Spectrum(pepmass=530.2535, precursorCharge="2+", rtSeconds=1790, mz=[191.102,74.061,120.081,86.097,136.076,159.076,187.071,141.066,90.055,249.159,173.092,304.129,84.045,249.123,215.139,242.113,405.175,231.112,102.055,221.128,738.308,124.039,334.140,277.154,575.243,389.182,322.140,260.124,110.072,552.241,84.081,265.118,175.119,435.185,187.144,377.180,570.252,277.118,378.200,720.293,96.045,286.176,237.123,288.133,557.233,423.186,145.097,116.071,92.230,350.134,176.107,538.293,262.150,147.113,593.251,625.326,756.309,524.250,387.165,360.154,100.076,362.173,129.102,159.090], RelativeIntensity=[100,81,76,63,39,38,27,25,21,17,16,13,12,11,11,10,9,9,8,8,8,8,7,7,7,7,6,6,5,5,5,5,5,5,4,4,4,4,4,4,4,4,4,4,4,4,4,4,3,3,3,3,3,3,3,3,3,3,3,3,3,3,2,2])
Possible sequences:
- GEFTGTYITA (prob. 99%)
Formula: C48H70N10O17 | Mass error: +0.4 ppm | Intensity explained: 82% | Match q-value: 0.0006 | Measured neutral mass: 1058.492 Da | Cleavage: one end was not made by the enzyme
Fragment matches:
90.06 y1
191.10 y2
625.33 y6
187.07 b2
334.14 b3
435.19 b4
593.25 b6
756.31 b7
173.09 y2-H2O
286.18 y3-H2O
575.24 b6-H2O
738.31 b7-H2O
159.08 a2
187.14 internal-IT-CO
215.14 internal-IT
221.13 internal-FT-CO
231.11 internal-FT-H2O
237.12 internal-TY-CO
242.11 internal-TGT-H2O
249.12 internal-FT
249.16 internal-YI-CO
260.12 internal-TGT
265.12 internal-TY
277.12 internal-EF
277.15 internal-YI
304.13 internal-GTY-H2O
322.14 internal-GTY
378.20 internal-TYI
423.19 internal-TGTY
74.06 imm T
84.05 imm E-H2O
86.10 imm L/I
102.06 imm E
120.08 imm F
136.08 imm Y

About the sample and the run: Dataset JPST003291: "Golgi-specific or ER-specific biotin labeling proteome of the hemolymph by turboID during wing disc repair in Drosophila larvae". The biological source of the sample is Drosophila melanogaster. Sample conditions: material: larval hemolymph; genotype: fat body Mgat2-V5-TurboID (Golgi-targeted); treatment: wing disc ablation. Digestion of the proteins employed trypsin. MS/MS on Q Exactive, fragmentation by HCD.